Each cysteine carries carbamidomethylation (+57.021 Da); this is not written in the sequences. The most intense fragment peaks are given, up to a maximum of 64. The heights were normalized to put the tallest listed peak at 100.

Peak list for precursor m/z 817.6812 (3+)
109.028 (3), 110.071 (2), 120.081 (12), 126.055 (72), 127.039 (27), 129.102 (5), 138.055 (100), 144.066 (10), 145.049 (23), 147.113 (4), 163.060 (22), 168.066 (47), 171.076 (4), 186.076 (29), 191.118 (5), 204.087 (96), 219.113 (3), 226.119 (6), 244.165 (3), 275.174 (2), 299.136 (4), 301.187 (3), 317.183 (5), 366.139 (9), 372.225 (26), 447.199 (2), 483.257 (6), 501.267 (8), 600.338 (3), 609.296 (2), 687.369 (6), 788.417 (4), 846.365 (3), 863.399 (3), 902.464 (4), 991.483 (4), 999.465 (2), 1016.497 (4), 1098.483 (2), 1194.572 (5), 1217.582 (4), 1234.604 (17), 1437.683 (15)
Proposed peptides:
1. FANNTSVEPQK, carrying an N-glycan of composition HexNAc2Hex5 (+1216.423 Da) at an undetermined site: 90%
Matched peaks: 120.081 imm F | 129.102 y1-H2O | 138.055 oxonium HexNAc fragment | 144.066 oxonium HexNAc fragment | 147.113 y1 | 168.066 oxonium HexNAc-2H2O | 186.076 oxonium HexNAc-H2O | 191.118 a2 | 204.087 oxonium HexNAc | 219.113 b2 | 226.119 internal PQ | 275.174 y2 | 366.139 oxonium HexHexNAc | 372.225 y3 | 447.199 b4 | 483.257 y4-H2O | 501.267 y4 | 600.338 y5 | 687.369 y6 | 788.417 y7 | 846.365 b8-NH3 | 863.399 b8 | 902.464 y8 | 999.465 y9-NH3 | 1016.497 y9 | 1234.604 Y0 | 1437.683 Y1

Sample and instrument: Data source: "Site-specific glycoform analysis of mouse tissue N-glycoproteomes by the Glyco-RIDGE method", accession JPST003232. This one is from Mus musculus. The study maps site-specific N-glycoforms across six mouse tissues (kidney, liver, pancreas, spleen, stomach, testis) to compare glycan heterogeneity between tissues. It uses an MS1-based glycopeptide detection method (Glyco-RIDGE). Glycopeptides were desialylated and some were fractionated on reversed-phase (ODS) before LC-MS. Recorded for this sample: material: pancreas. Digest: trypsin. Which instrument? LTQ Orbitrap Velos.